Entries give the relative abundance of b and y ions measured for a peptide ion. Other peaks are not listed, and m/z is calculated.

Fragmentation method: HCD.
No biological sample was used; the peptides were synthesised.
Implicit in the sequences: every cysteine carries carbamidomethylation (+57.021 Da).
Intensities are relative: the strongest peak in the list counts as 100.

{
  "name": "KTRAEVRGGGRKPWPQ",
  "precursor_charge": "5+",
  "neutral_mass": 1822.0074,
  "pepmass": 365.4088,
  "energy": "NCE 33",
  "data": [[380.212,100,"y10(3+)"],[244.129,76,"y2"],[147.076,71,"y1"],[491.764,55,"y9(2+)"],[413.235,48,"y11(3+)"],[465.276,44,"b13(3+)"],[390.227,32,"b11(3+)"],[586.331,28,"b5"],[527.302,21,"b14(3+)"],[406.232,17,"y6(2+)"],[456.249,16,"y12(3+)"],[271.157,15,"y6(3+)"],[338.193,12,"b10(3+)"],[432.925,11,"b12(3+)"],[479.928,10,"y13(3+)"],[343.203,7,"b6(2+)"]]
}

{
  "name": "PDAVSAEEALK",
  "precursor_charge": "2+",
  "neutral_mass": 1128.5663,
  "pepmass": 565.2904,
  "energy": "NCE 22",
  "data": [[747.388,100,"y7"],[383.193,59,"b4"],[284.124,51,"b3"],[917.494,45,"y9"],[213.087,44,"b2"],[846.457,32,"y8"],[1032.521,23,"y10"],[660.356,20,"y6"],[470.225,10,"b5"],[147.113,10,"y1"],[589.319,10,"y5"],[331.234,5,"y3"],[983.468,5,"b10"],[870.384,5,"b9"],[541.262,5,"b6"],[460.277,5,"y4"],[670.304,4,"b7"],[260.197,3,"y2"],[799.347,3,"b8"]]
}

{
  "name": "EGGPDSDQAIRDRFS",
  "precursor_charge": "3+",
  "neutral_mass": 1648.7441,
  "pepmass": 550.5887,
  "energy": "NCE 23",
  "data": [[597.797,100,"y10(2+)"],[554.281,63,"y9(2+)"],[655.310,38,"y11(2+)"],[496.767,24,"y8(2+)"],[703.837,18,"y12(2+)"],[732.347,15,"y13(2+)"],[432.738,14,"y7(2+)"],[340.677,7,"y5(2+)"],[760.858,7,"y14(2+)"],[397.219,6,"y6(2+)"],[187.071,4,"b2"],[244.093,3,"b3"],[524.246,1,"y4"],[409.219,1,"y3"],[456.173,1,"b5"],[106.050,1,"y1"],[253.118,1,"y2"],[658.231,1,"b7"]]
}

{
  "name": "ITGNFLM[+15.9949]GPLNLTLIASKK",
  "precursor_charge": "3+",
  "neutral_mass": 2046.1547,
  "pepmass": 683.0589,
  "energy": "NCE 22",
  "data": [[917.019,100,"y17(2+)"],[967.543,43,"y18(2+)"],[215.139,41,"b2"],[757.952,39,"y14(2+)"],[701.410,30,"y13(2+)"],[627.893,25,"y12(2+)"],[831.487,19,"y15(2+)"],[646.356,15,"b6"],[533.272,11,"b5"],[888.508,10,"y16(2+)"],[760.493,7,"y7"],[433.277,6,"y4"],[147.113,6,"y1"],[386.203,6,"b4"],[599.382,5,"y11(2+)"]]
}

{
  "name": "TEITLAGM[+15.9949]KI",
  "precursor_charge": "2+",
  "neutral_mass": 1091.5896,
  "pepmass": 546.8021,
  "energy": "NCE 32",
  "data": [[231.098,100,"b2"],[535.291,23,"y5"],[260.197,22,"y2"],[464.254,13,"y4"],[344.182,8,"b3"],[407.232,6,"y3"],[445.229,5,"b4"],[132.102,2,"y1"]]
}

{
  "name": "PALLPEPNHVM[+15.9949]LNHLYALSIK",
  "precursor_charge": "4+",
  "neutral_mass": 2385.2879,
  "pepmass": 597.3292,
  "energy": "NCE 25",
  "data": [[664.684,100,"y17(3+)"],[589.319,38,"y15(3+)"],[282.181,33,"b3"],[702.379,27,"y18(3+)"],[169.097,26,"b2"],[395.265,23,"b4"],[996.522,18,"y17(2+)"],[740.073,17,"y19(3+)"],[883.475,15,"y15(2+)"],[694.413,14,"y6"],[763.752,11,"y20(3+)"],[527.273,10,"b14(3+)"],[709.397,8,"y12(2+)"],[790.406,8,"b14(2+)"],[564.968,7,"b15(3+)"],[621.361,5,"b6"],[147.113,5,"y1"],[472.782,4,"y8(2+)"],[485.261,3,"b9(2+)"],[518.954,3,"y13(3+)"],[347.229,2,"y3"]]
}

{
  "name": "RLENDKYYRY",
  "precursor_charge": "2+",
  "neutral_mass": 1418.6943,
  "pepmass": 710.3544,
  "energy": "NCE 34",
  "data": [[628.305,100,"b5"],[792.404,62,"y5"],[619.817,38,"b9(2+)"],[399.235,18,"b3"],[756.400,17,"b6"],[460.235,9,"b7(2+)"],[501.246,9,"y3"],[1021.474,9,"y7"],[338.182,9,"y2"],[513.278,9,"b4"],[664.309,9,"y4"],[919.463,9,"b7"],[1263.600,9,"y9"],[1150.516,8,"y8"],[1082.526,8,"b8"],[541.767,7,"b8(2+)"],[907.431,5,"y6"],[270.192,4,"b2"],[632.304,4,"y9(2+)"],[511.241,2,"y7(2+)"],[182.081,2,"y1"],[575.762,1,"y8(2+)"],[378.704,1,"b6(2+)"],[396.706,1,"y5(2+)"]]
}

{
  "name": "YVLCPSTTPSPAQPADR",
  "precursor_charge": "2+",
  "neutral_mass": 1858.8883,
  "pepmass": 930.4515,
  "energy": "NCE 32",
  "data": [[1324.649,100,"y13"],[938.469,80,"y9"],[263.139,58,"b2"],[458.236,31,"y4"],[376.223,21,"b3"],[1039.517,19,"y10"],[662.828,17,"y13(2+)"],[754.384,15,"y7"],[1140.564,13,"y11"],[1484.680,11,"y14"],[175.119,11,"y1"],[1227.596,10,"y12"],[742.844,9,"y14(2+)"],[536.254,7,"b4"],[841.416,5,"y8"],[1597.764,5,"y15"],[469.738,4,"y9(2+)"],[586.294,3,"y5"],[922.434,2,"b8"],[520.262,1,"y10(2+)"],[290.146,1,"y2"],[657.331,1,"y6"],[720.339,1,"b6"],[1106.519,1,"b10"],[361.183,1,"y3"],[821.386,1,"b7"],[1402.667,1,"b13"]]
}

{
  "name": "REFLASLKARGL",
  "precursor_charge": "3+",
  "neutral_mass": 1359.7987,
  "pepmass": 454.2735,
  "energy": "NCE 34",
  "data": [[544.357,100,"y5"],[416.262,93,"y4"],[433.219,67,"b3"],[546.303,57,"b4"],[617.341,34,"b5"],[704.373,32,"b6"],[744.473,29,"y7"],[657.441,21,"y6"],[272.682,18,"y5(2+)"],[372.740,14,"y7(2+)"],[286.151,13,"b2"],[815.510,11,"y8"],[329.224,10,"y6(2+)"],[345.224,7,"y3"],[817.457,6,"b7"],[408.259,6,"y8(2+)"],[309.174,3,"b5(2+)"],[273.655,3,"b4(2+)"],[352.690,2,"b6(2+)"],[189.123,2,"y2"],[132.102,2,"y1"],[538.335,1,"y10(2+)"],[928.594,1,"y9"],[464.801,1,"y9(2+)"],[602.856,1,"y11(2+)"],[508.798,1,"b9(2+)"],[615.359,1,"b11(2+)"],[1075.662,1,"y10"],[217.113,1,"b3(2+)"],[1204.705,1,"y11"]]
}

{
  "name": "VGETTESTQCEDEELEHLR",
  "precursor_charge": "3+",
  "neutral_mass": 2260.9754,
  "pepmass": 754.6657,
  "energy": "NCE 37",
  "data": [[175.119,100,"y1"],[425.262,94,"y3"],[1329.574,75,"y10"],[157.097,70,"b2"],[667.389,69,"y5"],[554.305,63,"y4"],[1040.501,62,"y8"],[796.431,57,"y6"],[925.474,52,"y7"],[288.203,48,"y2"],[1169.543,44,"y9"],[286.140,32,"b3"],[665.291,22,"y10(2+)"],[1457.633,16,"y11"]]
}

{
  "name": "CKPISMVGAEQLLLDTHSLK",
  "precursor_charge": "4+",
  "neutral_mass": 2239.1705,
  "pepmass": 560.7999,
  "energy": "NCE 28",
  "data": [[712.891,100,"y13(2+)"],[717.342,65,"b6"],[762.425,42,"y14(2+)"],[813.446,41,"y7"],[926.531,32,"y8"],[700.362,28,"y6"],[586.302,27,"b5"],[684.380,16,"y12(2+)"],[585.336,14,"y5"],[1039.615,13,"y9"],[648.862,13,"y11(2+)"],[584.340,10,"y10(2+)"],[147.113,9,"y1"],[347.229,9,"y3"],[359.175,9,"b6(2+)"],[508.619,8,"y14(3+)"],[407.227,7,"y7(2+)"],[484.288,6,"y4"],[463.769,6,"y8(2+)"],[520.311,6,"y9(2+)"],[714.373,6,"b13(2+)"],[601.289,5,"b11(2+)"],[827.945,5,"y15(2+)"],[828.428,5,"b15(2+)"],[816.411,5,"b7"],[437.220,5,"b8(2+)"],[1167.673,3,"y10"],[472.738,3,"b9(2+)"],[657.831,3,"b12(2+)"],[289.133,2,"b2"],[260.197,2,"y2"],[408.709,2,"b7(2+)"],[293.171,2,"y5(2+)"],[293.655,2,"b5(2+)"]]
}

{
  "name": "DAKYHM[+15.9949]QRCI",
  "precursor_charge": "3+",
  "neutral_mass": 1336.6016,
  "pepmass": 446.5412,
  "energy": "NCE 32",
  "data": [[576.276,100,"y8(2+)"],[576.292,100,"y4"],[512.229,47,"y7(2+)"],[430.697,33,"y6(2+)"],[723.328,26,"y5"],[611.795,21,"y9(2+)"],[308.148,19,"b5(2+)"],[187.071,19,"b2"],[448.234,16,"y3"],[615.289,14,"b5"],[860.387,9,"y6"],[132.102,8,"y1"],[523.745,7,"b8(2+)"],[478.230,6,"b4"],[362.167,6,"y5(2+)"],[292.133,6,"y2"],[381.666,5,"b6(2+)"],[315.166,4,"b3"],[603.761,3,"b9(2+)"],[1023.450,2,"y7"]]
}